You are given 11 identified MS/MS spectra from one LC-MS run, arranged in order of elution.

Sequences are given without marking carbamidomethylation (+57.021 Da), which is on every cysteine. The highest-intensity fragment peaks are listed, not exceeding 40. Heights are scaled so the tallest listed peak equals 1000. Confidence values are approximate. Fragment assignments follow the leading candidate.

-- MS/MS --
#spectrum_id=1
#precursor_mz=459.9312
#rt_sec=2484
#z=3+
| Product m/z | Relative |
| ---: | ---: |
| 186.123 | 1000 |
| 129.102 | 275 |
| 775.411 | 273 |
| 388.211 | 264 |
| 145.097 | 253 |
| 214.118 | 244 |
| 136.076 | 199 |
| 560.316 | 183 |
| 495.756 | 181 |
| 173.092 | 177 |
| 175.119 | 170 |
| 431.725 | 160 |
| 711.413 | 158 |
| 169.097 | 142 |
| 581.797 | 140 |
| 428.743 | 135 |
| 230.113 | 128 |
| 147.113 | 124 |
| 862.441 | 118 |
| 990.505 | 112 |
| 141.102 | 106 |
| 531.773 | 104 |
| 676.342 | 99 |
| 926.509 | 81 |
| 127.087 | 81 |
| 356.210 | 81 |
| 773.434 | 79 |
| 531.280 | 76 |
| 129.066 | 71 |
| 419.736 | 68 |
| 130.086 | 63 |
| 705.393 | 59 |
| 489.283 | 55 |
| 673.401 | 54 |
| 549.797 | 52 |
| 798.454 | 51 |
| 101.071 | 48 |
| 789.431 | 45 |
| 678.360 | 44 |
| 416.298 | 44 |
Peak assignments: imm. Q (101.071); imm. Y (136.076); y1 (175.119); y4 (489.283); y5 (560.316); y6 (673.401); b6 (705.393)
Suggested sequence: KLATQYLADAKR
Conf.: fairly high
Probably co-isolated: NVTAGASPM[+15.9949]DIKR, 3+, precursor 459.24. Ions: b2 (214.118); y3 (416.298); y5 (678.360); y6 (775.411); y7 (862.441); y9 (990.505)

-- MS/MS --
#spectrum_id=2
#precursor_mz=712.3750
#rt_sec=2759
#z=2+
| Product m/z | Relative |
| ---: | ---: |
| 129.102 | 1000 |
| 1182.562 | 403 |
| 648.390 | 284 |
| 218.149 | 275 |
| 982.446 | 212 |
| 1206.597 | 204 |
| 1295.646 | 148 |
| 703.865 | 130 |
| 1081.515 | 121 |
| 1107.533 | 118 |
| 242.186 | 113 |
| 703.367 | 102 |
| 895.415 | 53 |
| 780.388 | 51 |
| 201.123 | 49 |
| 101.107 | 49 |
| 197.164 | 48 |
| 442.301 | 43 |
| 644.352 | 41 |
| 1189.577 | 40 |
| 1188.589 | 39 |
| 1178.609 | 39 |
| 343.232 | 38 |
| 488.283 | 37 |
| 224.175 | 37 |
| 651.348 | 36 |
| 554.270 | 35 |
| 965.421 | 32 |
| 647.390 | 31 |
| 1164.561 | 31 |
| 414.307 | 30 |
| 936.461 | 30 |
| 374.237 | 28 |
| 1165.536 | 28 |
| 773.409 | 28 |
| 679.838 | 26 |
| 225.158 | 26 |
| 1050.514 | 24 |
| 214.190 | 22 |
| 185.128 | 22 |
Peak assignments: a1 (101.107); y2-NH3 (201.123); a2 (214.190); y2 (218.149); b2-H2O (224.175); b2-NH3 (225.158); b2 (242.186); b3 (343.232); y4 (374.237); a4 (414.307); b4 (442.301); y5 (488.283); b10++ (554.270); b6 (644.352); y6 (651.348); p-H2O++ (703.367); p-NH3++ (703.865); b7 (773.409); y7 (780.388); y8 (895.415); b8 (936.461); y9-NH3 (965.421); y9 (982.446); b9 (1050.514); y10 (1081.515); b10 (1107.533); y11-H2O (1164.561); y11-NH3 (1165.536); a11 (1178.609); y11 (1182.562); b11-H2O (1188.589); b11-NH3 (1189.577); b11 (1206.597); y12 (1295.646)
Suggested sequence: KLTVSDEYNGVKA
Conf.: high

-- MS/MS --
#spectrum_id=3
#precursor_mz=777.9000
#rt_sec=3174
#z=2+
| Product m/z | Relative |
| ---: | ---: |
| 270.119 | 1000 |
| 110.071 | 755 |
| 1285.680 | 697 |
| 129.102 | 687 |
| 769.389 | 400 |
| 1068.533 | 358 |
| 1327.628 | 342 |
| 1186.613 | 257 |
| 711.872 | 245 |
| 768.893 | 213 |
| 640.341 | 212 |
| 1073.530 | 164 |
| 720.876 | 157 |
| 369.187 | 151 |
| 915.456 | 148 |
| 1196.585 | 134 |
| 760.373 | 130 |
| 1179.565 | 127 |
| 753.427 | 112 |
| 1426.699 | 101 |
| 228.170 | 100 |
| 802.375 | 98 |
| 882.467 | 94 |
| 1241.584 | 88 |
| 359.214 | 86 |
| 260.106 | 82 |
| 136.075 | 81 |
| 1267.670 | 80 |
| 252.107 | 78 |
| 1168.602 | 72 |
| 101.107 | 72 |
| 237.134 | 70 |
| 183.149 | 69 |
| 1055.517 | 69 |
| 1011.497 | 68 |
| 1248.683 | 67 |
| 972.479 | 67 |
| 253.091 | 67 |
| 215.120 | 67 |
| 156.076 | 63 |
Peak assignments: a1 (101.107); imm. H (110.071); b2 (228.170); int. VH (237.134); y2-H2O (252.107); y2-NH3 (253.091); int. MQ (260.106); y2 (270.119); b3 (359.214); y3 (369.187); y6 (640.341); b13++ (711.872); y7 (753.427); p-H2O++ (768.893); p-NH3++ (769.389); b7 (802.375); y8 (882.467); b8 (915.456); b9 (972.479); b10-H2O (1055.517); y10 (1068.533); b10 (1073.530); b11-H2O (1168.602); y11-NH3 (1179.565); b11 (1186.613); y11 (1196.585); b12-H2O (1267.670); b12 (1285.680); y12 (1327.628); y13 (1426.699)
Suggested sequence: KVMQGEEIGTLVHN
Conf.: high

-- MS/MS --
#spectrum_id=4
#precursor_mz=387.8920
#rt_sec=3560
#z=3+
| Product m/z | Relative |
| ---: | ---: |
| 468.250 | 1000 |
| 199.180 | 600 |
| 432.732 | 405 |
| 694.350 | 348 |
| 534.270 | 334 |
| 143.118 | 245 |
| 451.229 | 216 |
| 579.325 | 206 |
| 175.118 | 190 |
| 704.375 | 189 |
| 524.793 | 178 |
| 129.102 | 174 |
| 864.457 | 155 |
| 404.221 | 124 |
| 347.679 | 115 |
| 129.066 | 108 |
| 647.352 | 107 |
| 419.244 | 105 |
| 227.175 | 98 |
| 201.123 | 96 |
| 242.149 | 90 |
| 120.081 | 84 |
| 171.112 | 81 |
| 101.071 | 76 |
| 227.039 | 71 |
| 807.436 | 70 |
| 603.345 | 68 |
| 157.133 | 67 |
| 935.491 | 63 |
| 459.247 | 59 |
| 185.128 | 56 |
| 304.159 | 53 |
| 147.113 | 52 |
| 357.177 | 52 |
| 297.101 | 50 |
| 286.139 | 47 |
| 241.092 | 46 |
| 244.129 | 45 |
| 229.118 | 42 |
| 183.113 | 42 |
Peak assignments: int. AG-CO (101.071); imm. F (120.081); int. AG (129.066); int. GL-CO (143.118); int. IA-CO (157.133); int. GL (171.112); y1 (175.118); int. IA (185.128); a2 (199.180); int. LD-CO (201.123); b2 (227.175); int. LD (229.118); int. IAG (242.149); int. DK (244.129); int. GLD (286.139); y2 (304.159); y5++ (347.679); int. AGLD (357.177); y6++ (404.221); y7++ (432.732); y3 (451.229); y8-H2O++ (459.247); y8++ (468.250); y9++ (524.793); y4 (579.325); y5 (694.350); y6 (807.436); y7 (864.457); y8 (935.491)
Suggested sequence: LIAGLDKFER
Conf.: high

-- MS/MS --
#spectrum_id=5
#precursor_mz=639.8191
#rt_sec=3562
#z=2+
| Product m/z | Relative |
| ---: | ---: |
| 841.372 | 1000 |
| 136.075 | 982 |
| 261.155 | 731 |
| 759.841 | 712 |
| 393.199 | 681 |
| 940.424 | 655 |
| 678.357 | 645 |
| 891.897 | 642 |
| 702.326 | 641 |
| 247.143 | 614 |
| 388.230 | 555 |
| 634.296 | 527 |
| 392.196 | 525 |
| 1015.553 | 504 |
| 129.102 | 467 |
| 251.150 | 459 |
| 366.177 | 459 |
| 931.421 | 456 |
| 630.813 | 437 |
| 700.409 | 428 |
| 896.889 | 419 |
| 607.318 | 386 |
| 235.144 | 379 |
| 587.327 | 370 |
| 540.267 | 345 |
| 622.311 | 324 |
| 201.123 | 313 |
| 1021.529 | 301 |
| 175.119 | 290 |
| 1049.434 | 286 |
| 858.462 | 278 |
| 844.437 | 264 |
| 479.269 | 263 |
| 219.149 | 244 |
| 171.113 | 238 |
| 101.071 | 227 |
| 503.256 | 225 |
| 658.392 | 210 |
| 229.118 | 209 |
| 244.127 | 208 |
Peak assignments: a1 (101.071); imm. Y (136.075); y1 (175.119); p-H2O++ (630.813); y6 (658.392); y8 (858.462); y9 (1021.529)
Suggested sequence: QEYAEVEALAR
Conf.: fairly high
Probably co-isolated: LHDIQAPTYDCNREPIMDVNR, 4+, precursor 640.05. Ions: b2 (251.150); b3 (366.177); y3 (388.230); y4 (503.256); b5 (607.318); y5 (634.296); b6 (678.357); y7 (844.437)

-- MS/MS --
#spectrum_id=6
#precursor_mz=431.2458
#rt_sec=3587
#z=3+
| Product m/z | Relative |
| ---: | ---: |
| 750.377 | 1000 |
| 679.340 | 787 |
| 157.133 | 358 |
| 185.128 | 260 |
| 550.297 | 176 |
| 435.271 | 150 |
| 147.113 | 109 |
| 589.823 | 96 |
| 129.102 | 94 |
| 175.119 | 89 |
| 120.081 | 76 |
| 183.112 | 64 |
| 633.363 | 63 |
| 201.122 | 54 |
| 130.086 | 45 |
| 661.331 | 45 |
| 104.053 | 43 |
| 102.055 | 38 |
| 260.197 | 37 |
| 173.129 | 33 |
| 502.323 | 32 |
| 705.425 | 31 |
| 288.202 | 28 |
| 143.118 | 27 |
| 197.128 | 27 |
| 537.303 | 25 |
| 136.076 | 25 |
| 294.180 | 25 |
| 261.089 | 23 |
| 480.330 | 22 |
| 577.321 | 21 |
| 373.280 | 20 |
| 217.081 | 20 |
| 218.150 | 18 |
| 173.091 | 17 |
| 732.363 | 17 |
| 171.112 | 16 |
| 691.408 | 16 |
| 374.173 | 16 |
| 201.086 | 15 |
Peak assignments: imm. E (102.055); imm. F (120.081); y1-H2O (129.102); y1-NH3 (130.086); y1 (147.113); a2 (173.129); b2-H2O (183.112); b2 (201.122); y2 (294.180); y9-H2O++ (537.303); y10++ (589.823); y6 (705.425)
Suggested sequence: ISEEKLNALFK
Conf.: fairly high
Probably co-isolated: IAEDFLR, 2+, precursor 432.23. Ions: y1 (175.119); b2 (185.128); y2 (288.202); y3 (435.271); y4 (550.297); y5 (679.340); y6 (750.377)

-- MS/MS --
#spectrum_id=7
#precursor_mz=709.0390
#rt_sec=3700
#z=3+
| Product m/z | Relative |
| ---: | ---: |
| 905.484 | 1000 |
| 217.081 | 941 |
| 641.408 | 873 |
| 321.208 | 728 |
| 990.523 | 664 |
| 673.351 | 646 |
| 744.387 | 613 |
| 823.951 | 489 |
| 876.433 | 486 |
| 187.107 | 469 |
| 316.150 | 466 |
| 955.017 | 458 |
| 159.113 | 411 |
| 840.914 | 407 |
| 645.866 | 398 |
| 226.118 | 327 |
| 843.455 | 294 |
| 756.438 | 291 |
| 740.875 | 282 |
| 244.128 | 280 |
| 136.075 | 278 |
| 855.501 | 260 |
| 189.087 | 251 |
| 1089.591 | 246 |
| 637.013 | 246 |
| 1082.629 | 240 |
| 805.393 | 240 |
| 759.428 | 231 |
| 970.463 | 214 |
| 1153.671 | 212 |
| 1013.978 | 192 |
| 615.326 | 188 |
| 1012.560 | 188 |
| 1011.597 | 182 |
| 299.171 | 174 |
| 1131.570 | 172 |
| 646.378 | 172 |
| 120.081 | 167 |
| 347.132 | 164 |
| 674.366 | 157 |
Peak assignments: imm. Y (136.075); a2 (189.087); b2 (217.081); int. AAGV (299.171); b3 (316.150); y6++ (321.208); y18+++ (637.013); y6 (641.408); y13++ (645.866); y7 (756.438); y15++ (759.428); y16++ (823.951); y8 (855.501); y17++ (905.484); y18++ (955.017); y10 (1011.597); y11 (1082.629); y12 (1153.671)
Suggested sequence: TDVYENLHAAGVVDPAKVAR
Conf.: high
Probably co-isolated: VSGMAAEGGNYVFVAPDKEGK, 3+, precursor 709.34. Ions: b2 (187.107); b3 (244.128); y6 (673.351); y7 (744.387); y8 (843.455); y9 (990.523); y10 (1089.591)

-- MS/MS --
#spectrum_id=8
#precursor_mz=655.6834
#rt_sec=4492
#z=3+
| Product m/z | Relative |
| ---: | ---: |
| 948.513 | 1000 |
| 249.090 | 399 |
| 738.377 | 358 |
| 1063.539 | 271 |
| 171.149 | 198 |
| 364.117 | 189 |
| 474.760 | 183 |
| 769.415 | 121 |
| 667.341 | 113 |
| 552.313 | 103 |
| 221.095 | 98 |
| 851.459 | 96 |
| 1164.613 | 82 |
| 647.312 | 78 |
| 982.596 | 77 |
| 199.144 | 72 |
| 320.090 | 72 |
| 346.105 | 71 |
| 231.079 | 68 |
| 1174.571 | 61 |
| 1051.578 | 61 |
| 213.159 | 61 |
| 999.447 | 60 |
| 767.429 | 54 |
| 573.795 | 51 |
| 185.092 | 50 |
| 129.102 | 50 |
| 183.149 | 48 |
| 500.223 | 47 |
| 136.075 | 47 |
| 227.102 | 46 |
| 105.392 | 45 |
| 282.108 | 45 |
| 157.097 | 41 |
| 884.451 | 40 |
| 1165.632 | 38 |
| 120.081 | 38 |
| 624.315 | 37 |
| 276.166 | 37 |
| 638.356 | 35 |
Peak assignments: imm. F (120.081); y1-H2O (129.102); imm. Y (136.075); a2 (171.149); b2 (199.144); y6 (767.429); y13++ (769.415); y9 (1051.578)
Suggested sequence: VVDNPEFINGITEVYKK
Conf.: fairly high
Probably co-isolated: M[+15.9949]TDPIADYLTR, 2+, precursor 656.31. Ions: b2 (249.090); y2 (276.166); b3 (364.117); y4 (552.313); y5 (667.341); y6 (738.377); y7 (851.459); y8 (948.513); y9 (1063.539)

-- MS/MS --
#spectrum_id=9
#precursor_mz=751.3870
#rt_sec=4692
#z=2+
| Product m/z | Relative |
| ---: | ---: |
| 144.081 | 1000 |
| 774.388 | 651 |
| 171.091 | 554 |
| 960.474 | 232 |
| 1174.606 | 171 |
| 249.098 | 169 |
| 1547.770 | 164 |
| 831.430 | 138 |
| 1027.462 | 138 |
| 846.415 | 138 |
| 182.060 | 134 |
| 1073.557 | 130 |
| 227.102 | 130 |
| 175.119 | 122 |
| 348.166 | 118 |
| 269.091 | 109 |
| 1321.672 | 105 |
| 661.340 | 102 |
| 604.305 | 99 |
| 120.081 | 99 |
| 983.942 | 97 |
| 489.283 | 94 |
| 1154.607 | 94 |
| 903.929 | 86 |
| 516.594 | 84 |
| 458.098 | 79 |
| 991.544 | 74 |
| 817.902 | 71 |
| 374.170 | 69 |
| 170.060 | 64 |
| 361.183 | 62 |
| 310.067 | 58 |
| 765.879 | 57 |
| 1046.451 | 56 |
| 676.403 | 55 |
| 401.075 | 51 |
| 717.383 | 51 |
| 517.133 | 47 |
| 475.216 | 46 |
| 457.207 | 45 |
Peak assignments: imm. F (120.081); b2 (249.098); b3 (348.166); y6 (676.403); y9 (991.544); y10 (1154.607)
Suggested sequence: [-17.0265]-QHVYSVEPFSVVK
Conf.: fairly high

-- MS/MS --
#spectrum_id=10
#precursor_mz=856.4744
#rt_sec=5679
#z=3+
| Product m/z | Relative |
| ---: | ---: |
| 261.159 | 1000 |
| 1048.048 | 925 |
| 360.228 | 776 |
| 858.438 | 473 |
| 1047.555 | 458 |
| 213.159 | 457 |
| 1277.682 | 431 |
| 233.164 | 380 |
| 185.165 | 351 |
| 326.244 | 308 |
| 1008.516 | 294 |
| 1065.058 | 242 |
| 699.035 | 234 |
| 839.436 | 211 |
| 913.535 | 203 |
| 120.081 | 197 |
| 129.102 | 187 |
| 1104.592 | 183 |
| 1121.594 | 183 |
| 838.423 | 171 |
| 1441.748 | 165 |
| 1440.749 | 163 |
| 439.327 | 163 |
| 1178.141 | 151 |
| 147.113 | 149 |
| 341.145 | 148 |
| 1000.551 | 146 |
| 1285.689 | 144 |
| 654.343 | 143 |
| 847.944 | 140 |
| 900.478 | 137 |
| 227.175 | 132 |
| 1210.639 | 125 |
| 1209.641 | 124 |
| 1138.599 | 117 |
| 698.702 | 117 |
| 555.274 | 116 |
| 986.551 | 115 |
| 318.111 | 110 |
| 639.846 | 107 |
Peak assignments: y1-H2O (129.102); y1 (147.113); a2 (185.165); b2 (213.159); b3 (326.244); b4 (439.327); y18++ (900.478); y9 (913.535); y20++ (1008.516); y21++ (1065.058); y22++ (1121.594); y23++ (1178.141); y13 (1285.689)
Suggested sequence: VIILLTDGTNNKGDISPLTAAEIAK
Conf.: fairly high

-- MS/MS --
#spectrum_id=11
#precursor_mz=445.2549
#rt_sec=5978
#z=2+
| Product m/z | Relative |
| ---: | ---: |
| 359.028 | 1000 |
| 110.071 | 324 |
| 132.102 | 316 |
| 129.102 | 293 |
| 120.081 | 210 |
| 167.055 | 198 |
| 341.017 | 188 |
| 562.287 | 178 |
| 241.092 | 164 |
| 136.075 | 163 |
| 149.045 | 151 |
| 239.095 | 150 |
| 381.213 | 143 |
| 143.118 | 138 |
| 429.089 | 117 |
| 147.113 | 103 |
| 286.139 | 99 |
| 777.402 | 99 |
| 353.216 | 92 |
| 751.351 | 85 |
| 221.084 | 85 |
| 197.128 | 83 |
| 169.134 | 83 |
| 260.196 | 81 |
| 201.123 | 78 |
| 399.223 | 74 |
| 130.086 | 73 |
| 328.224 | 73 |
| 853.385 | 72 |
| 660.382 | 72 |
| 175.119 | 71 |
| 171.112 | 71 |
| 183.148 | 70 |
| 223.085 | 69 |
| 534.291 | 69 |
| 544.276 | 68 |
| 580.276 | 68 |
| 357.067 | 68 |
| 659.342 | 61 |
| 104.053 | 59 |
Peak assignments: y1 (132.102); imm. Y (136.075); b3 (286.139); y3 (328.224); b4-H2O (381.213); b4 (399.223); a5 (534.291); b5-H2O (544.276); b5 (562.287); b6 (659.342)
Suggested sequence: EGVIYPVL
Conf.: high

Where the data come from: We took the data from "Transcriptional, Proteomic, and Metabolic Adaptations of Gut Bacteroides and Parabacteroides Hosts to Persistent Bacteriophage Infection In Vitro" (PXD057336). The digest was prepared with trypsin. Mass spectrometer: Orbitrap Exploris 480. Fragmentation method: HCD.